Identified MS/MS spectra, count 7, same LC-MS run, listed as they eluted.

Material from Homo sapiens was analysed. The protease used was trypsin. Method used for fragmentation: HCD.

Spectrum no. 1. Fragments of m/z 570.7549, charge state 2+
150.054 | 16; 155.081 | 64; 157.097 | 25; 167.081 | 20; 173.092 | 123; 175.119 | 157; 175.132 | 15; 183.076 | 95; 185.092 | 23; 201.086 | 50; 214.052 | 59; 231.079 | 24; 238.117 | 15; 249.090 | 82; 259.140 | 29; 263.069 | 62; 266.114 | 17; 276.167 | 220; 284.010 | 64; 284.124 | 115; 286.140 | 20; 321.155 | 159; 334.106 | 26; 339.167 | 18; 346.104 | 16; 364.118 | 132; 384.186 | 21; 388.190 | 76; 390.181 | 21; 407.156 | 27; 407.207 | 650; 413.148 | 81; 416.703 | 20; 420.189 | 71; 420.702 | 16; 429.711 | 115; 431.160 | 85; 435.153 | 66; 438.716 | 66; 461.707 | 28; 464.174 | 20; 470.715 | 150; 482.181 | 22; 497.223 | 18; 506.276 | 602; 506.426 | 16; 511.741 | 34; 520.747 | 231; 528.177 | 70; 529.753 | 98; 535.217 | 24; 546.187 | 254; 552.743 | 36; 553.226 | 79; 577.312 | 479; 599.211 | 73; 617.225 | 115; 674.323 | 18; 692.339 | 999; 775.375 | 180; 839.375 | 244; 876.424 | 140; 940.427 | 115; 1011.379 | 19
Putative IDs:
1. EATM(ox)DAVMTR, 99%
Fragment ions:
150.054 | 16 unassigned; 155.081 | 64 unassigned; 157.097 | 25 unassigned; 167.081 | 20 unassigned; 173.092 | 123 a2; 175.119 | 157 y1; 175.132 | 15 unassigned; 183.076 | 95 b2-H2O; 185.092 | 23 unassigned; 201.086 | 50 b2; 214.052 | 59 unassigned; 231.079 | 24 int TM(ox)-H2O; 238.117 | 15 unassigned; 249.090 | 82 int TM(ox); 259.140 | 29 y2-NH3; 263.069 | 62 int M(ox)D; 266.114 | 17 unassigned; 276.167 | 220 y2; 284.010 | 64 unassigned; 284.124 | 115 b3-H2O; 286.140 | 20 int DAV; 321.155 | 159 unassigned; 334.106 | 26 int M(ox)DA; 339.167 | 18 unassigned; 346.104 | 16 int TM(ox)D-H2O; 364.118 | 132 int TM(ox)D; 384.186 | 21 unassigned; 388.190 | 76 y7-CH4SO^2; 390.181 | 21 y3-NH3; 407.156 | 27 unassigned; 407.207 | 650 y3; 413.148 | 81 unassigned; 416.703 | 20 unassigned; 420.189 | 71 y7^2; 420.702 | 16 unassigned; 429.711 | 115 unassigned; 431.160 | 85 b4-H2O; 435.153 | 66 int ATM(ox)D; 438.716 | 66 y8-CH4SO^2; 461.707 | 28 y8-H2O^2; 464.174 | 20 unassigned; 470.715 | 150 y8^2; 482.181 | 22 unassigned; 497.223 | 18 y9-H2O^2; 506.276 | 602 y4; 506.426 | 16 unassigned; 511.741 | 34 unassigned; 520.747 | 231 unassigned; 528.177 | 70 unassigned; 529.753 | 98 unassigned; 535.217 | 24 unassigned; 546.187 | 254 b5-H2O; 552.743 | 36 unassigned; 553.226 | 79 unassigned; 577.312 | 479 y5; 599.211 | 73 unassigned; 617.225 | 115 b6-H2O; 674.323 | 18 y6-H2O; 692.339 | 999 y6; 775.375 | 180 y7-CH4SO; 839.375 | 244 y7; 876.424 | 140 y8-CH4SO; 940.427 | 115 y8; 1011.379 | 19 unassigned

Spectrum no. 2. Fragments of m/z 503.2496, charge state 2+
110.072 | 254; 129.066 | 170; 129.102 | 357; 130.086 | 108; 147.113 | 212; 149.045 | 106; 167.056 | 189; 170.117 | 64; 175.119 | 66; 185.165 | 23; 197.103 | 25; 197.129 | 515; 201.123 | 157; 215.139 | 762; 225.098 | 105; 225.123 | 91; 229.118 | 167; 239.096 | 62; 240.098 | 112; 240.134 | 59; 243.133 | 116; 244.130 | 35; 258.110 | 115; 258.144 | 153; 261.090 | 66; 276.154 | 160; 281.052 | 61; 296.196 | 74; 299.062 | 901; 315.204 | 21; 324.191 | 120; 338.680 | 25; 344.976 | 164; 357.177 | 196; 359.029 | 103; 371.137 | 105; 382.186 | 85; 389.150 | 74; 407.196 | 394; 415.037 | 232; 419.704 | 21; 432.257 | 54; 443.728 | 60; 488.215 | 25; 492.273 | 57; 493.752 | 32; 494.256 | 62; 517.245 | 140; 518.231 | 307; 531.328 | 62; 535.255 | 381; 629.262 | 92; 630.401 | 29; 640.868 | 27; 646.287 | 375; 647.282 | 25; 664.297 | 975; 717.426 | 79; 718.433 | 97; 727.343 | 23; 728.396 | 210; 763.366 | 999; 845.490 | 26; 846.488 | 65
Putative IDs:
1. Q(deam)IVEQMEK, 99%
Fragment ions:
110.072 | 254 unassigned; 129.066 | 170 unassigned; 129.102 | 357 y1-H2O; 130.086 | 108 y1-NH3; 147.113 | 212 y1; 149.045 | 106 unassigned; 167.056 | 189 unassigned; 170.117 | 64 unassigned; 175.119 | 66 unassigned; 185.165 | 23 unassigned; 197.103 | 25 unassigned; 197.129 | 515 unassigned; 201.123 | 157 int VE-CO; 215.139 | 762 a2; 225.098 | 105 unassigned; 225.123 | 91 b2-H2O; 229.118 | 167 int VE; 239.096 | 62 unassigned; 240.098 | 112 int EQ-H2O; 240.134 | 59 unassigned; 243.133 | 116 b2; 244.130 | 35 unassigned; 258.110 | 115 int EQ; 258.144 | 153 y2-H2O; 261.090 | 66 int ME; 276.154 | 160 y2; 281.052 | 61 unassigned; 296.196 | 74 unassigned; 299.062 | 901 unassigned; 315.204 | 21 unassigned; 324.191 | 120 b3-H2O; 338.680 | 25 unassigned; 344.976 | 164 unassigned; 357.177 | 196 int VEQ; 359.029 | 103 unassigned; 371.137 | 105 int EQM-H2O; 382.186 | 85 y6^2; 389.150 | 74 int EQM; 407.196 | 394 y3; 415.037 | 232 unassigned; 419.704 | 21 unassigned; 432.257 | 54 unassigned; 443.728 | 60 unassigned; 488.215 | 25 int VEQM; 492.273 | 57 unassigned; 493.752 | 32 unassigned; 494.256 | 62 unassigned; 517.245 | 140 y4-H2O; 518.231 | 307 y4-NH3; 531.328 | 62 unassigned; 535.255 | 381 y4; 629.262 | 92 unassigned; 630.401 | 29 unassigned; 640.868 | 27 unassigned; 646.287 | 375 y5-H2O; 647.282 | 25 unassigned; 664.297 | 975 y5; 717.426 | 79 unassigned; 718.433 | 97 unassigned; 727.343 | 23 unassigned; 728.396 | 210 unassigned; 763.366 | 999 y6; 845.490 | 26 unassigned; 846.488 | 65 unassigned

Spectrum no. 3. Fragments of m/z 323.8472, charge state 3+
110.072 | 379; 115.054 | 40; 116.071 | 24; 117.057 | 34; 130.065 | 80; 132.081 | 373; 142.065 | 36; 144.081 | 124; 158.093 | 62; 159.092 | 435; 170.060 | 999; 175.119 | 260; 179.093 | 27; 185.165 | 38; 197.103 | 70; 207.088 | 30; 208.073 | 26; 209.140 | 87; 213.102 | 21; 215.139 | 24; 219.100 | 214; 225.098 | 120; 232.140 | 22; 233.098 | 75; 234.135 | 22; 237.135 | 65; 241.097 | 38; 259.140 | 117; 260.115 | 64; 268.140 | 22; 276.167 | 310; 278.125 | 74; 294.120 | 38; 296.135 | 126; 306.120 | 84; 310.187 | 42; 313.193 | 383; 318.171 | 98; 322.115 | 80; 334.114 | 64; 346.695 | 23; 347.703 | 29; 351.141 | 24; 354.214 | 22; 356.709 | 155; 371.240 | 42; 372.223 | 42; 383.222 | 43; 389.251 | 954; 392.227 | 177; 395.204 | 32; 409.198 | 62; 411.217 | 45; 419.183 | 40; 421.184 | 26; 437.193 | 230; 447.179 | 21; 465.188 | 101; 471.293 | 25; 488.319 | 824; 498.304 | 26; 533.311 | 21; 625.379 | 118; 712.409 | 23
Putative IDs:
1. WASHVLTR, 99%
Fragment ions:
110.072 | 379 immonium H; 115.054 | 40 unassigned; 116.071 | 24 unassigned; 117.057 | 34 unassigned; 130.065 | 80 unassigned; 132.081 | 373 unassigned; 142.065 | 36 unassigned; 144.081 | 124 unassigned; 158.093 | 62 y1-NH3; 159.092 | 435 immonium W; 170.060 | 999 unassigned; 175.119 | 260 y1; 179.093 | 27 unassigned; 185.165 | 38 unassigned; 197.103 | 70 int SH-CO; 207.088 | 30 int SH-H2O; 208.073 | 26 unassigned; 209.140 | 87 int HV-CO; 213.102 | 21 unassigned; 215.139 | 24 int LT; 219.100 | 214 unassigned; 225.098 | 120 int SH; 232.140 | 22 unassigned; 233.098 | 75 unassigned; 234.135 | 22 unassigned; 237.135 | 65 int HV; 241.097 | 38 unassigned; 259.140 | 117 y2-NH3; 260.115 | 64 unassigned; 268.140 | 22 unassigned; 276.167 | 310 y2; 278.125 | 74 int ASH-H2O; 294.120 | 38 unassigned; 296.135 | 126 int ASH; 306.120 | 84 unassigned; 310.187 | 42 unassigned; 313.193 | 383 y5^2; 318.171 | 98 prec-NH3^3; 322.115 | 80 unassigned; 334.114 | 64 unassigned; 346.695 | 23 unassigned; 347.703 | 29 y6-H2O^2; 351.141 | 24 unassigned; 354.214 | 22 unassigned; 356.709 | 155 y6^2; 371.240 | 42 y3-H2O; 372.223 | 42 y3-NH3; 383.222 | 43 y7-H2O^2; 389.251 | 954 y3; 392.227 | 177 y7^2; 395.204 | 32 int ASHV; 409.198 | 62 unassigned; 411.217 | 45 unassigned; 419.183 | 40 unassigned; 421.184 | 26 unassigned; 437.193 | 230 unassigned; 447.179 | 21 unassigned; 465.188 | 101 unassigned; 471.293 | 25 y4-NH3; 488.319 | 824 y4; 498.304 | 26 unassigned; 533.311 | 21 unassigned; 625.379 | 118 y5; 712.409 | 23 y6

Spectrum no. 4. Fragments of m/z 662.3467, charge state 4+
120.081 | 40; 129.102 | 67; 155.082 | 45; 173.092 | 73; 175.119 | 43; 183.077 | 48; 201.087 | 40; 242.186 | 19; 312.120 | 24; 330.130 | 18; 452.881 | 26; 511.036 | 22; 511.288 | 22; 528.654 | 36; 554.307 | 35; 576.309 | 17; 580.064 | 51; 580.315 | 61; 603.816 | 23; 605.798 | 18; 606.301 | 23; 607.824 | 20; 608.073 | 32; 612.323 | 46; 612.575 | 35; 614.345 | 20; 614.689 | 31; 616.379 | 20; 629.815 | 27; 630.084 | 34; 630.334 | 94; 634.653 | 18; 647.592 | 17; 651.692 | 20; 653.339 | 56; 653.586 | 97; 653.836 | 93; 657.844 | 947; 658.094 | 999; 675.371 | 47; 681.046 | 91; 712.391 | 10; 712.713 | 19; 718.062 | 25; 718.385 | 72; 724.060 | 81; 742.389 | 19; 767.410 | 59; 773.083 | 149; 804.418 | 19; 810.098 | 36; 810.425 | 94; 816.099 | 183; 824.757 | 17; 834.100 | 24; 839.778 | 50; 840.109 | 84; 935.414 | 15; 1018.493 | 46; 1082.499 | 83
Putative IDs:
1. EAEFEAEQERIRREKEKEIAR, 99%
Fragment ions:
120.081 | 40 immonium F; 129.102 | 67 unassigned; 155.082 | 45 unassigned; 173.092 | 73 a2; 175.119 | 43 y1; 183.077 | 48 b2-H2O; 201.087 | 40 b2; 242.186 | 19 unassigned; 312.120 | 24 b3-H2O; 330.130 | 18 b3; 452.881 | 26 unassigned; 511.036 | 22 unassigned; 511.288 | 22 unassigned; 528.654 | 36 y12^3; 554.307 | 35 unassigned; 576.309 | 17 unassigned; 580.064 | 51 y18^4; 580.315 | 61 y18^4 iso1; 603.816 | 23 unassigned; 605.798 | 18 unassigned; 606.301 | 23 unassigned; 607.824 | 20 unassigned; 608.073 | 32 unassigned; 612.323 | 46 y19^4; 612.575 | 35 y19^4 iso1; 614.345 | 20 unassigned; 614.689 | 31 unassigned; 616.379 | 20 y5; 629.815 | 27 unassigned; 630.084 | 34 y20^4; 630.334 | 94 y20^4 iso1; 634.653 | 18 b15^3; 647.592 | 17 unassigned; 651.692 | 20 unassigned; 653.339 | 56 unassigned; 653.586 | 97 unassigned; 653.836 | 93 unassigned; 657.844 | 947 prec-H2O^4; 658.094 | 999 prec-NH3^4; 675.371 | 47 unassigned; 681.046 | 91 y16^3; 712.391 | 10 unassigned; 712.713 | 19 unassigned; 718.062 | 25 unassigned; 718.385 | 72 unassigned; 724.060 | 81 y17^3; 742.389 | 19 unassigned; 767.410 | 59 unassigned; 773.083 | 149 y18^3; 804.418 | 19 unassigned; 810.098 | 36 unassigned; 810.425 | 94 unassigned; 816.099 | 183 y19^3; 824.757 | 17 b20^3; 834.100 | 24 unassigned; 839.778 | 50 y20^3; 840.109 | 84 y20^3 iso1; 935.414 | 15 unassigned; 1018.493 | 46 unassigned; 1082.499 | 83 unassigned

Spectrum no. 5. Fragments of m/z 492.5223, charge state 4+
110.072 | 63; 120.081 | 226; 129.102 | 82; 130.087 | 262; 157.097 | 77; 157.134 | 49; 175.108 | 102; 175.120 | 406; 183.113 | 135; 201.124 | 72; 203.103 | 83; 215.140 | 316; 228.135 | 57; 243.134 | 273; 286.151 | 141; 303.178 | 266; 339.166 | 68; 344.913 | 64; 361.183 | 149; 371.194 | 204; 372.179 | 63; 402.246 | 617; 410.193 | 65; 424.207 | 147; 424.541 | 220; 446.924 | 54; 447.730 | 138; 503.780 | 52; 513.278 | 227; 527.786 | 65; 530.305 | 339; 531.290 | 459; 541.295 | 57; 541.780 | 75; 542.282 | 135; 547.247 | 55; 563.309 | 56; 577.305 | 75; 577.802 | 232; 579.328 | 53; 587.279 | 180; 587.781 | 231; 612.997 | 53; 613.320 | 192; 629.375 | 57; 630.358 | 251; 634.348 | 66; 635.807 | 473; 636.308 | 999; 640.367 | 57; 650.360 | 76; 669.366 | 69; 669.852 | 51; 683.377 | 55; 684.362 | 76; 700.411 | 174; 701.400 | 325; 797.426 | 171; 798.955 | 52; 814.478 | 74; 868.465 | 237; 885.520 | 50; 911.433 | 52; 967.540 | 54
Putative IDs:
1. LEQVAFKEHALAVQ(deam)VQR, 99%
Fragment ions:
110.072 | 63 immonium H; 120.081 | 226 immonium F; 129.102 | 82 unassigned; 130.087 | 262 unassigned; 157.097 | 77 unassigned; 157.134 | 49 unassigned; 175.108 | 102 unassigned; 175.120 | 406 y1; 183.113 | 135 unassigned; 201.124 | 72 unassigned; 203.103 | 83 unassigned; 215.140 | 316 a2; 228.135 | 57 int QV; 243.134 | 273 b2; 286.151 | 141 y2-NH3; 303.178 | 266 y2; 339.166 | 68 unassigned; 344.913 | 64 unassigned; 361.183 | 149 unassigned; 371.194 | 204 b3; 372.179 | 63 unassigned; 402.246 | 617 y3; 410.193 | 65 unassigned; 424.207 | 147 unassigned; 424.541 | 220 unassigned; 446.924 | 54 unassigned; 447.730 | 138 unassigned; 503.780 | 52 unassigned; 513.278 | 227 y4-H2O; 527.786 | 65 unassigned; 530.305 | 339 unassigned; 531.290 | 459 y4; 541.295 | 57 b5; 541.780 | 75 b9^2; 542.282 | 135 unassigned; 547.247 | 55 unassigned; 563.309 | 56 unassigned; 577.305 | 75 b10^2; 577.802 | 232 unassigned; 579.328 | 53 unassigned; 587.279 | 180 unassigned; 587.781 | 231 unassigned; 612.997 | 53 unassigned; 613.320 | 192 unassigned; 629.375 | 57 unassigned; 630.358 | 251 y5; 634.348 | 66 unassigned; 635.807 | 473 unassigned; 636.308 | 999 unassigned; 640.367 | 57 y11^2; 650.360 | 76 unassigned; 669.366 | 69 b12^2; 669.852 | 51 unassigned; 683.377 | 55 unassigned; 684.362 | 76 y6-NH3; 700.411 | 174 unassigned; 701.400 | 325 y6; 797.426 | 171 unassigned; 798.955 | 52 y14^2; 814.478 | 74 y7; 868.465 | 237 unassigned; 885.520 | 50 y8; 911.433 | 52 unassigned; 967.540 | 54 unassigned

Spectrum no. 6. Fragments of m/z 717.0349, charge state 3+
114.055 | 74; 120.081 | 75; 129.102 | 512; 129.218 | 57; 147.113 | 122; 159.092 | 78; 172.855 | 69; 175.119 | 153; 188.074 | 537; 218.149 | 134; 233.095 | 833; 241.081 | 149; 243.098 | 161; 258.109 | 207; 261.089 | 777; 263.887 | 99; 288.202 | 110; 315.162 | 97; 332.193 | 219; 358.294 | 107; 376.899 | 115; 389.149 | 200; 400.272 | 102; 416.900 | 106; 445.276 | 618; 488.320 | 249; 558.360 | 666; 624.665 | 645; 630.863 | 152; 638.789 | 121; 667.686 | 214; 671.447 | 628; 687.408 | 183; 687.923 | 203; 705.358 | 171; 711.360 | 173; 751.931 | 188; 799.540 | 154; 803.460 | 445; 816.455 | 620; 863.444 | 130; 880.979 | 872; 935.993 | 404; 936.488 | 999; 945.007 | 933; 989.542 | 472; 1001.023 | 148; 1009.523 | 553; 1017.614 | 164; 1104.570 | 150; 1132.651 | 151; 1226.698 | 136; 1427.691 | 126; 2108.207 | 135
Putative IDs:
1. MEQEEELKDMSKIILNAK, 99%
Fragment ions:
114.055 | 74 unassigned; 120.081 | 75 unassigned; 129.102 | 512 y1-H2O; 129.218 | 57 unassigned; 147.113 | 122 y1; 159.092 | 78 unassigned; 172.855 | 69 unassigned; 175.119 | 153 unassigned; 188.074 | 537 unassigned; 218.149 | 134 y2; 233.095 | 833 a2; 241.081 | 149 unassigned; 243.098 | 161 unassigned; 258.109 | 207 int EQ; 261.089 | 777 b2; 263.887 | 99 unassigned; 288.202 | 110 unassigned; 315.162 | 97 y3-NH3; 332.193 | 219 y3; 358.294 | 107 unassigned; 376.899 | 115 unassigned; 389.149 | 200 b3; 400.272 | 102 y7^2; 416.900 | 106 unassigned; 445.276 | 618 y4; 488.320 | 249 unassigned; 558.360 | 666 y5; 624.665 | 645 unassigned; 630.863 | 152 y11^2; 638.789 | 121 unassigned; 667.686 | 214 unassigned; 671.447 | 628 y6; 687.408 | 183 y12^2; 687.923 | 203 unassigned; 705.358 | 171 unassigned; 711.360 | 173 prec-NH3^3; 751.931 | 188 y13^2; 799.540 | 154 y7; 803.460 | 445 unassigned; 816.455 | 620 y14^2; 863.444 | 130 unassigned; 880.979 | 872 y15^2; 935.993 | 404 y16-H2O^2; 936.488 | 999 y16-NH3^2; 945.007 | 933 y16^2; 989.542 | 472 unassigned; 1001.023 | 148 y17-NH3^2; 1009.523 | 553 y17^2; 1017.614 | 164 y9; 1104.570 | 150 unassigned; 1132.651 | 151 y10; 1226.698 | 136 unassigned; 1427.691 | 126 unassigned; 2108.207 | 135 unassigned

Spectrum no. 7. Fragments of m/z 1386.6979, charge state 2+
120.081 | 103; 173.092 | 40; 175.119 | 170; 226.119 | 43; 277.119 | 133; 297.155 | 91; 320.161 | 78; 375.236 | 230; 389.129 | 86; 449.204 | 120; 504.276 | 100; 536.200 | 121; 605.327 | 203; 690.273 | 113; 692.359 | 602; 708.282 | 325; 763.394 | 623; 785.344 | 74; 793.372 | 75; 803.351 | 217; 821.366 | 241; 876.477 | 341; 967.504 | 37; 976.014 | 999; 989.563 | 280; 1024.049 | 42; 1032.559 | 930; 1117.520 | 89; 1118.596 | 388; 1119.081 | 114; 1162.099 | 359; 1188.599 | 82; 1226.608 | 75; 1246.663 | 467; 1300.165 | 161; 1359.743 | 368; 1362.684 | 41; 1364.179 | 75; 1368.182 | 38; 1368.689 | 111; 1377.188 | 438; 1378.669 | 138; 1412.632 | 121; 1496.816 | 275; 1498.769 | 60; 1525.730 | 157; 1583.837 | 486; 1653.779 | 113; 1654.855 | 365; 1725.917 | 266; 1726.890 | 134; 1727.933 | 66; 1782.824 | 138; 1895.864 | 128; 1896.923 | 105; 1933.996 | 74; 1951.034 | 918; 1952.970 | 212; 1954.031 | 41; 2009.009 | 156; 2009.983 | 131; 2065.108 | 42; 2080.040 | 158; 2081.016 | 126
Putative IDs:
1. TAFESGDLPQAASHLQELLASTESIR via the M+1 peak, 90%
Fragment ions:
120.081 | 103 immonium F; 173.092 | 40 b2; 175.119 | 170 y1; 226.119 | 43 int PQ; 277.119 | 133 int FE; 297.155 | 91 int PQA; 320.161 | 78 b3; 375.236 | 230 y3; 389.129 | 86 int ESGD; 449.204 | 120 b4; 504.276 | 100 y4; 536.200 | 121 unassigned; 605.327 | 203 y5; 690.273 | 113 b7-H2O; 692.359 | 602 y6; 708.282 | 325 b7; 763.394 | 623 y7; 785.344 | 74 unassigned; 793.372 | 75 a8; 803.351 | 217 b8-H2O; 821.366 | 241 b8; 876.477 | 341 y8; 967.504 | 37 y18-NH3^2; 976.014 | 999 y18^2; 989.563 | 280 y9; 1024.049 | 42 y19-NH3^2; 1032.559 | 930 y19^2; 1117.520 | 89 b11; 1118.596 | 388 y10; 1119.081 | 114 unassigned; 1162.099 | 359 y22^2; 1188.599 | 82 unassigned; 1226.608 | 75 y23^2; 1246.663 | 467 y11; 1300.165 | 161 y24^2; 1359.743 | 368 y12; 1362.684 | 41 unassigned; 1364.179 | 75 unassigned; 1368.182 | 38 unassigned; 1368.689 | 111 unassigned; 1377.188 | 438 prec-H2O^2; 1378.669 | 138 unassigned; 1412.632 | 121 b14; 1496.816 | 275 y13; 1498.769 | 60 unassigned; 1525.730 | 157 b15; 1583.837 | 486 y14; 1653.779 | 113 b16; 1654.855 | 365 y15; 1725.917 | 266 y16; 1726.890 | 134 unassigned; 1727.933 | 66 unassigned; 1782.824 | 138 b17; 1895.864 | 128 unassigned; 1896.923 | 105 unassigned; 1933.996 | 74 y18-NH3; 1951.034 | 918 y18; 1952.970 | 212 unassigned; 1954.031 | 41 unassigned; 2009.009 | 156 b19; 2009.983 | 131 unassigned; 2065.108 | 42 unassigned; 2080.040 | 158 b20; 2081.016 | 126 unassigned